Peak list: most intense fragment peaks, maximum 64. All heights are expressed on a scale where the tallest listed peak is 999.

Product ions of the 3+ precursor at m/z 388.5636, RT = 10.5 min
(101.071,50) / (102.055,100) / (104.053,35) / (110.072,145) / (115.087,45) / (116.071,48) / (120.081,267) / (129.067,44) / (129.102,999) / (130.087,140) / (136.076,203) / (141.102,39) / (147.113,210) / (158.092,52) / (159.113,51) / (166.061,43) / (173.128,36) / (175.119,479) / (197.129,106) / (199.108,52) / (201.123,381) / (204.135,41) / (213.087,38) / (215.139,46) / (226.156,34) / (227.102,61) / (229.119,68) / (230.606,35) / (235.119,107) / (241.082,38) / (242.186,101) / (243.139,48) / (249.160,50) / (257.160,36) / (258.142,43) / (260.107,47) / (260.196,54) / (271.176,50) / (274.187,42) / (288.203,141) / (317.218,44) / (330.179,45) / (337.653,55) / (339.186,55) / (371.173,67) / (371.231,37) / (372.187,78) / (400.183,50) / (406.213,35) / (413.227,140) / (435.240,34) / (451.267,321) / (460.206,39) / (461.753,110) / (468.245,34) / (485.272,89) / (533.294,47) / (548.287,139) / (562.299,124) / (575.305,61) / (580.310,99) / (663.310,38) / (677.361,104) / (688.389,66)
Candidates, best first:
#1 IKPHIDEALK [0.99]
Theoretical neutral mass: 1162.6710 Da | Matched intensity: 33% | Bond coverage: 6 of 9 | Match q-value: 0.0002 | Taxon: Saccharomyces cerevisiae | Specificity: one end was not made by the enzyme | Order taken from the database: I1-K2, D6-A8
Marked peaks: 102.055 E immonium | 110.072 H immonium | 129.102 y_1-H2O | 130.087 y_1-NH3 | 147.113 y_1 | 242.186 b_2 | 260.196 y_2 | 413.227 y_7^2 | 461.753 y_8^2 | 575.305 y_5 | 688.389 y_6

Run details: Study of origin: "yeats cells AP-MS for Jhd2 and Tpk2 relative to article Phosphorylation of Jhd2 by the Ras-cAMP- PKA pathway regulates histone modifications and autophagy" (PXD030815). Source species: Saccharomyces cerevisiae. Sample details: material: affinity-purified protein complexes from cell lysate; medium: YPD rich medium; time: grown to OD600 1.0; extract: anti-FLAG or IgG bead affinity purification, on-bead trypsin digest. Proteins were digested with trypsin. Instrument: Q Exactive HF; fragmentation: HCD.